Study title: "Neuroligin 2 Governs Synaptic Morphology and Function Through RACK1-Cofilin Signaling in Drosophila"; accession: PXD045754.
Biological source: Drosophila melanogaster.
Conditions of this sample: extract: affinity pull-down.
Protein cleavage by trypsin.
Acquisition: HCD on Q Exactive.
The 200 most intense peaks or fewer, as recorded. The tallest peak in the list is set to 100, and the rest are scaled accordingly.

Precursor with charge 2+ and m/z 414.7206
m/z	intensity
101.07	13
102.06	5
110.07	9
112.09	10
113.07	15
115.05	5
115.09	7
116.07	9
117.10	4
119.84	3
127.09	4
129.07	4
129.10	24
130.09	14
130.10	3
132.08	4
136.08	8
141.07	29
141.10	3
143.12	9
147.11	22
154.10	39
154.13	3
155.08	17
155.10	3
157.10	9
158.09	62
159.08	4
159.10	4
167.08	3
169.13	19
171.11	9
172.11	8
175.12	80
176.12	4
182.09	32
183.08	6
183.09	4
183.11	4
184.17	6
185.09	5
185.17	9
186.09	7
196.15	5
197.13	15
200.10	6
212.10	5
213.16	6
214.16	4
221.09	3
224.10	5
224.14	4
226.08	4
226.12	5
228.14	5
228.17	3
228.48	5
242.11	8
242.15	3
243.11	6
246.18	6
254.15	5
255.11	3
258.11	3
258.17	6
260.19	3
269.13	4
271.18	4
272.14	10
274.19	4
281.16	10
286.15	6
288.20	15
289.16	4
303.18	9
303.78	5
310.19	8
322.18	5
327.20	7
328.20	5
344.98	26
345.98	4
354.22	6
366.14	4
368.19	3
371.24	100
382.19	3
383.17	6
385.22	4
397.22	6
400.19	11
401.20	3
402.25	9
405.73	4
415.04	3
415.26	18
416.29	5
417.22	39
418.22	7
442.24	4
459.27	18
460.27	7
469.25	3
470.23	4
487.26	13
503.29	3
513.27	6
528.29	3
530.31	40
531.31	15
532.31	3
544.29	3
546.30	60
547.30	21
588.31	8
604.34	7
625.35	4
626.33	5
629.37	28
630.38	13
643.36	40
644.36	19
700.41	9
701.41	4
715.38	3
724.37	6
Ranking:
#1 NAPSGLNR (99%)
Modified residues: none | Formula: C33H57N13O12 | Theoretical neutral mass: 827.4250 Da | Intensity explained: 29% | Backbone bonds with an ion: 6 of 7 | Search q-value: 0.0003 | Measured neutral mass: 827.427 Da
What each peak is: 175.12 y1, 158.09 a2, 546.30 y5, 643.36 y6, 547.30 y5 iso1, 644.36 y6 iso1, 459.27 y4, 272.14 y2-NH3, 112.09 Imm-R-NH3, 402.25 y3, 242.11 int PSG, 186.09 b2, 460.27 y4 iso1, 322.18 y6(2+), 224.10 int PSG-H2O, 626.33 y6-NH3, 289.16 y2, 625.35 y6-H2O, 176.12 y1 iso1, 159.10 a2 iso1, 385.22 y3-NH3, 442.24 y4-NH3, 528.29 y5-H2O